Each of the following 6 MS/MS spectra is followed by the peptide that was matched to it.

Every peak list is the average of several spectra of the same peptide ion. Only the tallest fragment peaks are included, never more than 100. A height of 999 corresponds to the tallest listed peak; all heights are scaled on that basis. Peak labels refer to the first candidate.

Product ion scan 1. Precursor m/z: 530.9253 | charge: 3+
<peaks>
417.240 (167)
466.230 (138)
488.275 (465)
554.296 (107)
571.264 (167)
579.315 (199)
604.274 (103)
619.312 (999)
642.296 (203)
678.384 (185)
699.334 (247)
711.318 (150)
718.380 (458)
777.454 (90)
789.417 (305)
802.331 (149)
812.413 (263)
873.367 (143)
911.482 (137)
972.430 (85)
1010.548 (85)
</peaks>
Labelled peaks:
ion	m/z
y5	619.312
y4	488.275
y6	718.380
y7	789.417
b7	642.296
y3	417.240
b6	571.264
b8	802.331
b9	873.367
b10	972.430
Proposed peptides:
* LAEEAGAC(cam)AVMALER (prob. 0.99)
Matched intensity: 65%

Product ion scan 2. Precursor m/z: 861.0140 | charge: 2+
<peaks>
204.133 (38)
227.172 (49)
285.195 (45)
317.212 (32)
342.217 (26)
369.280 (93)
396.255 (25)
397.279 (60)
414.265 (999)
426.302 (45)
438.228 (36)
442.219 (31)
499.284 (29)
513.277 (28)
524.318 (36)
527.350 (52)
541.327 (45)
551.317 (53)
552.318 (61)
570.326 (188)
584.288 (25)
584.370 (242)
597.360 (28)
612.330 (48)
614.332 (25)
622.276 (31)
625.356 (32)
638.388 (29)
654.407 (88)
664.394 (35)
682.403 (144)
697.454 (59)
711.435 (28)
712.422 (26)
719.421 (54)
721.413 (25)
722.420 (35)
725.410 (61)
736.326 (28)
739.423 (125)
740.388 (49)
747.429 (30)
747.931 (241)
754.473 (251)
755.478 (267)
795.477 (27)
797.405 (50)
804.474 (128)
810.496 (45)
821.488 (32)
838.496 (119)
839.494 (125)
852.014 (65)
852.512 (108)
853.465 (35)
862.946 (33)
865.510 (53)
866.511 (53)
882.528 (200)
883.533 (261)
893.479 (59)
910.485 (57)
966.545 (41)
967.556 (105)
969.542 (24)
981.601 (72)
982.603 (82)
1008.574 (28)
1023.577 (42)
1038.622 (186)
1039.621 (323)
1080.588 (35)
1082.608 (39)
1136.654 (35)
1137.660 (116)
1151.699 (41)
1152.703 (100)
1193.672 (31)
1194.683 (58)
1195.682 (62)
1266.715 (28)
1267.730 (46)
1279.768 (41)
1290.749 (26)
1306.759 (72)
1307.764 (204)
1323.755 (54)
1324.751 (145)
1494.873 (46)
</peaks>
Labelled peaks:
ion	m/z
y4	414.265
y11	1039.621
y9	883.533
y8	754.473
y6	584.370
y16^2	747.931
b14	1307.764
y14	1324.751
b7	682.403
y17^2	804.474
b8	739.423
b9 isotope	839.494
b9	838.496
b12	1137.660
parent-NH3^2	852.512
b10	967.556
y12	1152.703
a4	369.280
y10	982.603
y14-H2O	1306.759
parent-H2O^2	852.014
b13 isotope	1195.682
b4	397.279
y7	697.454
b13	1194.683
y15^2	719.421
y9-NH3	866.511
b6-H2O	551.317
y5	527.350
b2	227.172
y16	1494.873
y13	1267.730
a14	1279.768
y2	204.133
b7-H2O	664.394
y13-H2O^2	625.356
y3	317.212
a8	711.435
y17-H2O^2	795.477
b14-NH3	1290.749
y4-H2O	396.255
b8-H2O	721.413
Proposed peptides:
* ILGLGDLGVQ(deam)GIGIPIGK (prob. 0.99)
Matched intensity: 66%

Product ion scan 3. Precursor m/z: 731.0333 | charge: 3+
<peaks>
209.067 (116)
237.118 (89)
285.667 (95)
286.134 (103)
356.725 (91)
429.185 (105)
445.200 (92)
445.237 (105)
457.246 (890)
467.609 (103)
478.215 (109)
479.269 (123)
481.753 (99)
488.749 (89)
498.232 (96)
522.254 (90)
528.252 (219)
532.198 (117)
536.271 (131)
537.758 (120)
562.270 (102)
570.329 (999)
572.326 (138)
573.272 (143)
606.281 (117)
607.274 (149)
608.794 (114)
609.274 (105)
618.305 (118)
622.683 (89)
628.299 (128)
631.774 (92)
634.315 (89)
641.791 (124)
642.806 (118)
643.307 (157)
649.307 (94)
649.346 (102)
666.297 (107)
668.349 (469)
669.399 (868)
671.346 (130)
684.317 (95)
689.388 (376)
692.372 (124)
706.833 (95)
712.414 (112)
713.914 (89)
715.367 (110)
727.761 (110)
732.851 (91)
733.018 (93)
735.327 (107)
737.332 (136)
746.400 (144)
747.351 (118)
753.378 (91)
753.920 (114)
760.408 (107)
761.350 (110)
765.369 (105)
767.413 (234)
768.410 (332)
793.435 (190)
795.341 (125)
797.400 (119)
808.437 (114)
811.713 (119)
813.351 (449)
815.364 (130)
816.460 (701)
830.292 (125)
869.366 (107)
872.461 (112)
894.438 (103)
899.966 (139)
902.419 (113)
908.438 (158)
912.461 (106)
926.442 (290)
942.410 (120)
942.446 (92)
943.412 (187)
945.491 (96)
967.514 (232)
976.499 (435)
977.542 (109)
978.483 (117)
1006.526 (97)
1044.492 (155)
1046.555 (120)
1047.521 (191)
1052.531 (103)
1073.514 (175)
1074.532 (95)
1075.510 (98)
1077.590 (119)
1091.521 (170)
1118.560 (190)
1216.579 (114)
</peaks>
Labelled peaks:
ion	m/z
y5	570.329
y4	457.246
y6	669.399
y7	816.460
b8	813.351
y8	976.499
b9	926.442
y9	1047.521
y10	1118.560
b10	1073.514
b9-H2O	908.438
b8-H2O	795.341
b7-H2O	666.297
b6-H2O	609.274
b10 isotope	1074.532
y5^2	285.667
b7	684.317
y8^2	488.749
Proposed peptides:
* LEDPATGELFAAC(cam)FVLPGQR (prob. 0.99)
Matched intensity: 36%

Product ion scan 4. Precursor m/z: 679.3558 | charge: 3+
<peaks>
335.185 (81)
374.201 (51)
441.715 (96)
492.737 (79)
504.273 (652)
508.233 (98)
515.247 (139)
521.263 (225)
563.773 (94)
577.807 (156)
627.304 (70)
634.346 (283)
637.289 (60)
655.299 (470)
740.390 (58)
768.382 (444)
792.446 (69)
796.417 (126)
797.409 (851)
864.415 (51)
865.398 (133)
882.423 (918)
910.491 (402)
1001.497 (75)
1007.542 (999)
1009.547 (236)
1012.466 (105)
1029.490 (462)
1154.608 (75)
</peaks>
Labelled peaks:
ion	m/z
y8	1007.542
b7	882.423
y6	797.409
y8^2	504.273
b5	655.299
b8	1029.490
b6	768.382
y7	910.491
y5	634.346
y4	521.263
y9^2	577.807
b8^2	515.247
b7-NH3	865.398
b8-NH3	1012.466
b4	508.233
b7^2	441.715
b9^2	563.773
y3	335.185
y9	1154.608
a8	1001.497
a5	627.304
b5-H2O	637.289
a6	740.390
b7-H2O	864.415
internal-PIY	374.201
Proposed peptides:
* KYSEFINFPIYLWSTK (prob. 0.99)
Matched intensity: 93%

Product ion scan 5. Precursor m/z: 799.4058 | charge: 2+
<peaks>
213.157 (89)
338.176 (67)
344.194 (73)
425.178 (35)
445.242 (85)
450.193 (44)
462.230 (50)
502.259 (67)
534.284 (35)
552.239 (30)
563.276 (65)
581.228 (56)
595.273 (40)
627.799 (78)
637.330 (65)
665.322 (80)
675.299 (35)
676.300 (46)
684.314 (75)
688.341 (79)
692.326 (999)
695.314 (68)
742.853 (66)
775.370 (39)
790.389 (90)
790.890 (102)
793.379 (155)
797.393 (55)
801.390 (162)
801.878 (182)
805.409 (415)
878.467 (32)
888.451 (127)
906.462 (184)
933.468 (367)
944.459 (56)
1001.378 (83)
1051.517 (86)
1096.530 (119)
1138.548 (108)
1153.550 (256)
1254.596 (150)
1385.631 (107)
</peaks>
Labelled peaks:
ion	m/z
y5	692.326
y6	805.409
y7	933.468
y9	1153.550
b8	906.462
b7	793.379
y10	1254.596
b8-H2O	888.451
y8	1096.530
y11	1385.631
parent-H2O^2 isotope	790.890
parent-H2O^2	790.389
b2	213.157
b4	445.242
b6	665.322
y10^2	627.799
y11-H2O^2	684.314
b3	344.194
b5	502.259
y2	338.176
y12^2	742.853
a6	637.330
internal-GYQL	462.230
internal-TGYQ	450.193
y4	595.273
b7-H2O	775.370
y5-NH3	675.299
a8	878.467
Proposed peptides:
* IVMTGYQLPEQYR (prob. 0.99)
Matched intensity: 78%

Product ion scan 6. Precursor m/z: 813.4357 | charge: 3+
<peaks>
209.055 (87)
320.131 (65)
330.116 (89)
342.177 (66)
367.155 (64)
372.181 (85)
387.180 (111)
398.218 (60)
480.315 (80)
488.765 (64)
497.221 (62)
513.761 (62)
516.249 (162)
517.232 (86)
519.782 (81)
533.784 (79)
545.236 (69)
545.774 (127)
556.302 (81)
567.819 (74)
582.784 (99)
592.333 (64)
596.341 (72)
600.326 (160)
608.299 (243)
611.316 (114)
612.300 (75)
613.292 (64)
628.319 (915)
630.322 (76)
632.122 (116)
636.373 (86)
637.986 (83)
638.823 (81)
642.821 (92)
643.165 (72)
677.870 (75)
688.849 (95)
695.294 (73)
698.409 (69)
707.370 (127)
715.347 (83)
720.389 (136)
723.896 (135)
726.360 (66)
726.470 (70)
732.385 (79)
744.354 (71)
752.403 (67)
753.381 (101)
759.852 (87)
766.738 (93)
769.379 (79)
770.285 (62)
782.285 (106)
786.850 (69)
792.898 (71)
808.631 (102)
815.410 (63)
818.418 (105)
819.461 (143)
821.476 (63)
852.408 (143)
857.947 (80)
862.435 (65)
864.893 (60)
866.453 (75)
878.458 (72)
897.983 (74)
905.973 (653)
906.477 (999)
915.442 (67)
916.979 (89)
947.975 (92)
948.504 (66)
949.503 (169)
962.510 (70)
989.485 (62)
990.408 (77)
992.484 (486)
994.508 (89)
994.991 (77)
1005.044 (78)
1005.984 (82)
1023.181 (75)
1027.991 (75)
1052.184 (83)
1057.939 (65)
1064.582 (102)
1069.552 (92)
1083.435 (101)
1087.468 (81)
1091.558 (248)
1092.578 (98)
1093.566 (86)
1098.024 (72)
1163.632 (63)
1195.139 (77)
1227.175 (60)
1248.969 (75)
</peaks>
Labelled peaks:
ion	m/z
y18^2 isotope	906.477
b7	628.319
y18^2	905.973
y9	992.484
y10	1091.558
y5	608.299
a7	600.326
y14^2	723.896
y6	707.370
b4	387.180
y10 isotope	1092.578
y10 2nd isotope	1093.566
y14-NH3^2	715.347
y12^2	638.823
y12-NH3^2	630.322
y19^2	962.510
y15^2	752.403
b6-H2O	497.221
Proposed peptides:
* IADSAGLPPLGAVGQVDAVVNEAFK (prob. 0.90)
Matched intensity: 41%

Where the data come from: The sample was prepared from Zea mays. Fragmentation by CID.